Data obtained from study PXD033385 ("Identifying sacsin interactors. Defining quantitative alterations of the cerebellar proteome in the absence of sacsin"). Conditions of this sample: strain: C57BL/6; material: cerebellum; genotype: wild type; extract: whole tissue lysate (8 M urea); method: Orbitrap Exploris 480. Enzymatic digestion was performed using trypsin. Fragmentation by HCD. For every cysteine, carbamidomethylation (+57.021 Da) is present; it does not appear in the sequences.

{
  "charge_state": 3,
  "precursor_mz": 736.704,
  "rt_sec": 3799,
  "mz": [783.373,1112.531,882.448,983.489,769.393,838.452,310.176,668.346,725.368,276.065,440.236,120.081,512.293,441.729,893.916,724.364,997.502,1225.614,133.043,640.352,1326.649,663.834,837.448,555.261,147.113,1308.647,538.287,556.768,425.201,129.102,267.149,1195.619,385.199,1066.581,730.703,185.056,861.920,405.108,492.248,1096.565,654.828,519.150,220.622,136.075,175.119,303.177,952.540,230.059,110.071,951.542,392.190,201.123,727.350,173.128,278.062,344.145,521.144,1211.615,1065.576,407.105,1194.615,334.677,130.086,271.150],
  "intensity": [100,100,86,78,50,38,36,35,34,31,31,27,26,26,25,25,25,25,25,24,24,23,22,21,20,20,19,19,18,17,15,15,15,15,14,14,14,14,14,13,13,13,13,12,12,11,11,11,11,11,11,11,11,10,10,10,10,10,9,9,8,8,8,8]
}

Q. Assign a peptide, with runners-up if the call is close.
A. NRLQQELDDLTVDLDHQR (confidence 0.99)

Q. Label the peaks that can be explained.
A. 110.071 imm H; 173.128 int. TV-CO; 175.119 y1; 201.123 int. TV; 220.622 y3^2+; 271.150 b2; 303.177 y2; 334.677 y5^2+; 344.145 int. LDD; 385.199 b6^2+; 392.190 y6^2+; 440.236 y3; 441.729 y7^2+; 492.248 y8^2+; 512.293 b4; 555.261 y4; 556.768 b9^2+; 640.352 b5; 654.828 b11-H2O^2+; 663.834 b11^2+; 668.346 y5; 730.703 precursor-H2O^3+; 769.393 b6; 783.373 y6; 882.448 y7; 983.489 y8; 997.502 b8; 1096.565 y9; 1112.531 b9; 1225.614 b10; 1308.647 b11-H2O

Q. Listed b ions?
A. b2, b4, b5, b6, b8, b9, b10 and b11.